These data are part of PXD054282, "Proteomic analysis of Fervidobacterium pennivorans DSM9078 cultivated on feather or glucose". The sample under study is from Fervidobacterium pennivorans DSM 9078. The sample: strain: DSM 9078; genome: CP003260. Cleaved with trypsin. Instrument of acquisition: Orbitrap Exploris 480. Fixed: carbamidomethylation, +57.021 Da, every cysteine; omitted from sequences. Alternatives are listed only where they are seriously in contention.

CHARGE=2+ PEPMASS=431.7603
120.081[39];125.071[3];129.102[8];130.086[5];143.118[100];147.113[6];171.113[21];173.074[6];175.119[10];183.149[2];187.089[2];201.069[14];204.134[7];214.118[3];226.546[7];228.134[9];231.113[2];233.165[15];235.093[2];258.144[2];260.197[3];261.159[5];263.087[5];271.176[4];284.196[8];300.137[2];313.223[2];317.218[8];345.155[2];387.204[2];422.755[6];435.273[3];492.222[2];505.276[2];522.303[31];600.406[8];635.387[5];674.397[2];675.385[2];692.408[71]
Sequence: GIGISFLR (high)
Mods: none
Chemical formula: C40H67N11O10
Calculated mass: 861.5072 Da
Error: -1.4 ppm
Bond coverage: 5 of 7
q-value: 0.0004
From protein: O-glycosyl hydrolase (Ferpe_0453, H9UAQ0)
Position in protein: 130-137
Annotation:
120.081[39] <F immonium>;125.071[3] <n/a>;129.102[8] <n/a>;130.086[5] <n/a>;143.118[100] <a2>;147.113[6] <n/a>;171.113[21] <b2>;173.074[6] <n/a>;175.119[10] <y1>;183.149[2] <n/a>;187.089[2] <n/a>;201.069[14] <n/a>;204.134[7] <n/a>;214.118[3] <n/a>;226.546[7] <n/a>;228.134[9] <b3>;231.113[2] <n/a>;233.165[15] <int FL-28>;235.093[2] <n/a>;258.144[2] <int GIS>;260.197[3] <n/a>;261.159[5] <int FL>;263.087[5] <n/a>;271.176[4] <y2-17>;284.196[8] <int IGI>;300.137[2] <n/a>;313.223[2] <n/a>;317.218[8] <n/a>;345.155[2] <n/a>;387.204[2] <n/a>;422.755[6] <precursor-18(2+)>;435.273[3] <y3>;492.222[2] <n/a>;505.276[2] <y4-17>;522.303[31] <y4>;600.406[8] <n/a>;635.387[5] <y5>;674.397[2] <y6-18>;675.385[2] <y6-17>;692.408[71] <y6>